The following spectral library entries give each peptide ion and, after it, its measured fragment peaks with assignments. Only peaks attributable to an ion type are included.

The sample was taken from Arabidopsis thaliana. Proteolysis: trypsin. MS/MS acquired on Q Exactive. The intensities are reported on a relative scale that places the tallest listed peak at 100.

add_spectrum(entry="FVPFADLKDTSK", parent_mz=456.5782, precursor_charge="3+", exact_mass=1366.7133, x=np.array([120.081, 129.102, 147.113, 219.149, 247.146, 316.165, 335.195, 346.204, 431.191, 512.765, 561.296, 691.397, 806.427, 877.458, 1024.527]), I=np.array([100, 32, 6, 63, 7, 7, 6, 8, 10, 7, 8, 8, 10, 25, 8]), ann=["immonium F", "y1-H2O", "y1", "a2", "b2", "internal PFA", "y3", "y6 2+", "internal PFAD", "y9 2+", "y10 2+", "y6", "y7", "y8", "y9"])
Est. probability: 99%

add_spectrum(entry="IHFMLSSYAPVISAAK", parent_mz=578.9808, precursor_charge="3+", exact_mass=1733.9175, x=np.array([120.081, 129.102, 130.086, 136.075, 147.112, 169.133, 197.128, 218.150, 251.149, 343.215, 376.217, 397.245, 398.218, 468.277, 489.303, 529.259, 588.371, 642.340, 685.425, 729.368, 756.462, 798.391, 816.407, 961.452, 979.466]), I=np.array([33, 29, 7, 100, 15, 16, 15, 5, 21, 34, 20, 6, 20, 5, 30, 16, 16, 19, 98, 5, 14, 23, 13, 13, 7]), ann=["immonium F", "y1-H2O", "y1-NH3", "immonium Y", "y1", "internal PV-CO", "internal PV", "y2", "b2", "y7 2+", "y4", "internal PVIS", "b3", "internal PVISA", "y5", "b4", "y6", "b5", "y7", "b6", "y8", "b7-H2O", "b7", "b8-H2O", "b8"])
Est. probability: 99%